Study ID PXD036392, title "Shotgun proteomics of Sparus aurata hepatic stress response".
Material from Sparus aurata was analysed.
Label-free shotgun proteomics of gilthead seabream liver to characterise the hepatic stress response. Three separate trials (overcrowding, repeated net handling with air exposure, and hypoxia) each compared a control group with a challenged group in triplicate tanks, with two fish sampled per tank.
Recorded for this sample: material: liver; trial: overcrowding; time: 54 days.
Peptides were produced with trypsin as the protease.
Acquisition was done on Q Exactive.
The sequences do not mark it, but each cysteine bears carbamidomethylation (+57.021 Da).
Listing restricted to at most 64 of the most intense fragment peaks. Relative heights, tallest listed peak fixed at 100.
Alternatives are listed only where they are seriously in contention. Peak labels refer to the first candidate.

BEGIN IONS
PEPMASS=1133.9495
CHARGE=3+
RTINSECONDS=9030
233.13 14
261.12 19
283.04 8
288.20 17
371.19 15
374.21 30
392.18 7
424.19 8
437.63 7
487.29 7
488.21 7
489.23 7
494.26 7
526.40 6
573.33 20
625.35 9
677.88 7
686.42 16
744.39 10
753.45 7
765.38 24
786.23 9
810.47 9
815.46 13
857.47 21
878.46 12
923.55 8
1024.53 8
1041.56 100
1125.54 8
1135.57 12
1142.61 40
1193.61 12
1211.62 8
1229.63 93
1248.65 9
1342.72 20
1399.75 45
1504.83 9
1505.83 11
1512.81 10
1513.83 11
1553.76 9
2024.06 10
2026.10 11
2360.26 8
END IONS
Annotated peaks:
y2 +RL	288.20
y5 +GID	573.33
y6 +L	686.42
y7 +E	815.46
y9 +PE	1041.56
y10 +T	1142.61
y11 +S	1229.63
y12 +I	1342.72
y13 +G	1399.75
y14 +L	1512.81
y19	2024.06
y27++	1504.83
b3 +DIY	392.18
b4 +P	489.23
b6 +YL	765.38
b7 +I	878.46
b9 +QE	1135.57
b10 +L	1248.65
y9-NH3	1024.53
y11-H2O	1211.62
YP-CO internal	233.13
YP internal	261.12
IQE internal	371.19
IYP internal	374.21
YPY internal	424.19
PYLI internal	487.29
PTLAEL internal	625.35
PYLIQE internal	744.39
y14 iso1	1513.83
Putative peptide: DIYPYLIQELKPTLAELGISTPEELGIDRL
ID confidence: 99%
Mods: none
Elemental formula: C156H251N35O49
Mass error: +1.2 ppm
Bonds covered: 17 of 29
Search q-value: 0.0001
Observed mass: 3398.827 Da